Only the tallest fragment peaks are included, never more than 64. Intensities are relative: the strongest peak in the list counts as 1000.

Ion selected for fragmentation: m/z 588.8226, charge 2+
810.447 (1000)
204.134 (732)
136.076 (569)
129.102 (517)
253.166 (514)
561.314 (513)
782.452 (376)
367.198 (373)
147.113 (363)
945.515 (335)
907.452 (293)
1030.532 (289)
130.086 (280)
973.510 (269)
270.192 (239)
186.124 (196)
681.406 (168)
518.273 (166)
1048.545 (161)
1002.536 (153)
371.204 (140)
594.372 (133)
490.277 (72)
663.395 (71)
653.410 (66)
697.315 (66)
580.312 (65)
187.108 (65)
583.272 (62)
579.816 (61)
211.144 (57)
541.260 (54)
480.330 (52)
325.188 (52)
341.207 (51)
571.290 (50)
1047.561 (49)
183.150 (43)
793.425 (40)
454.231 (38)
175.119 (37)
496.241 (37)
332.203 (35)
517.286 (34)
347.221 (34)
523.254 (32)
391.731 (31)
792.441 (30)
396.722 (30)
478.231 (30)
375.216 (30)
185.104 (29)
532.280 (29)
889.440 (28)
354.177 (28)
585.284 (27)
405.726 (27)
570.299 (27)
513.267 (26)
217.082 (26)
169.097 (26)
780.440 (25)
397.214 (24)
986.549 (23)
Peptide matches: {"LRPLNSEYGK": 0.99}
Formula: C52H85N15O16
Calculated monoisotopic mass: 1175.6299 Da
Precursor error: +0.7 ppm
Intensity explained: 84%
Bond coverage: 8 of 9
Cleavage: one end was not made by the enzyme
Interpreted peaks:
129.102	y1-H2O
130.086	y1-NH3
136.076	imm(Y)
147.113	y1
183.150	internal PL-CO
186.124	y2-H2O
187.108	y2-NH3
204.134	y2
211.144	internal PL
217.082	internal SE
253.166	b2-NH3
270.192	b2
325.188	internal PLN
332.203	b6-H2O++
341.207	b6++
367.198	y3
396.722	b7-H2O++
397.214	b7-NH3++
405.726	b7++
454.231	y8++
478.231	y4-H2O
480.330	b4
496.241	y4
532.280	y9++
541.260	internal PLNSE
579.816	p-H2O++
580.312	p-NH3++
583.272	y5
594.372	b5
653.410	a6
663.395	b6-H2O
681.406	b6
697.315	y6
782.452	a7
792.441	b7-H2O
793.425	b7-NH3
810.447	b7
889.440	y8-H2O
907.452	y8
945.515	a8
973.510	b8
1002.536	a9
1030.532	b9

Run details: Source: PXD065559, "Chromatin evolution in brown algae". Sample details: organism: Undaria pinnatifida; medium: Provasoli enriched seawater; extract: acid-extracted histones, in-gel trypsin digest; method: Orbitrap Astral, data-dependent acquisition. Proteolytic enzyme: trypsin. Method used for fragmentation: HCD.